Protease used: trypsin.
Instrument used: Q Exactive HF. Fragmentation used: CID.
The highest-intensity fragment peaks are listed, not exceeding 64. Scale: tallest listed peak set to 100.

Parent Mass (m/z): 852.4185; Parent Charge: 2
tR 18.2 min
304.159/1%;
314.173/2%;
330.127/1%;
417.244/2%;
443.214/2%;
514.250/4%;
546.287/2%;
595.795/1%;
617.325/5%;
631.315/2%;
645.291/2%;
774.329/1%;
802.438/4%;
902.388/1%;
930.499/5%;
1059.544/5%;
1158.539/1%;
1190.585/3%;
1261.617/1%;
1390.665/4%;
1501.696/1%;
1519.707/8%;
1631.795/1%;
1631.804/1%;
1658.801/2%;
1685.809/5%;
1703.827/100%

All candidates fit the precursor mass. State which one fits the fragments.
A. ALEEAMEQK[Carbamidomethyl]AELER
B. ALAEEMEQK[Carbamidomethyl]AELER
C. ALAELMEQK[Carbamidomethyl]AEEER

A, which is ALEEAMEQK[Carbamidomethyl]AELER. How many b and y ions match? 20 for A, 15 for B and 2 for C.

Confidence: high
Ion assignments:
304.159,y2
314.173,b3
330.127,int. EEA
417.244,y3
443.214,b4
514.250,b5
546.287,y4
595.795,y9++
617.325,y5
631.315,y10++
645.291,b6
774.329,b7
802.438,y6
902.388,b8
930.499,y7
1059.544,y8
1158.539,b10
1190.585,y9
1261.617,y10
1390.665,y11
1501.696,y12-H2O
1519.707,y12
1703.827,p